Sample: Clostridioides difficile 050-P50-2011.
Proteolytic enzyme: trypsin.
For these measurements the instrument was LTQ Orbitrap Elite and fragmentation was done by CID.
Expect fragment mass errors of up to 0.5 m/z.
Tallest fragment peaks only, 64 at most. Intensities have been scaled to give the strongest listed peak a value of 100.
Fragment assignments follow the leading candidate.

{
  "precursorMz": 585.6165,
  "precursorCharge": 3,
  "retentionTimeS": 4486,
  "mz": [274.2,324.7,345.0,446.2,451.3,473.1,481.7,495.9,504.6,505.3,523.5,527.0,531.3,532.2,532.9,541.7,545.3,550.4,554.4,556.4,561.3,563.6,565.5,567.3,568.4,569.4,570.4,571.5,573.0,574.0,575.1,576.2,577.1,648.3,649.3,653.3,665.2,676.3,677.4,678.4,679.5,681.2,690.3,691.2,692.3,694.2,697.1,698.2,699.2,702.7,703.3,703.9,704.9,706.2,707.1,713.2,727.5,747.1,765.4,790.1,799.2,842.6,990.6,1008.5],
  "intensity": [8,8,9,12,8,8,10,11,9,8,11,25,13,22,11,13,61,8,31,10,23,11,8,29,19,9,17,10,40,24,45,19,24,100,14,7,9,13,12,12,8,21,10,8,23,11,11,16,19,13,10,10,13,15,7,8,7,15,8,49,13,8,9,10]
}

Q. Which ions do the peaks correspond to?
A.
y2 274.2
y6²⁺ 324.7
b3 345.0
y4 446.2
y9²⁺ 481.7
b9-H2O²⁺ 495.9
y10²⁺ 532.2
b10-H2O²⁺ 545.3
b10²⁺ 554.4
y5 561.3
y6 648.3
y6 isotope 649.3
y12-H2O²⁺ 653.3
b6 692.3
y13²⁺ 706.2
y14²⁺ 799.2
b9 1008.5

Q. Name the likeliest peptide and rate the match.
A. SAWSFITNTVSDGDVR
Probability: 99%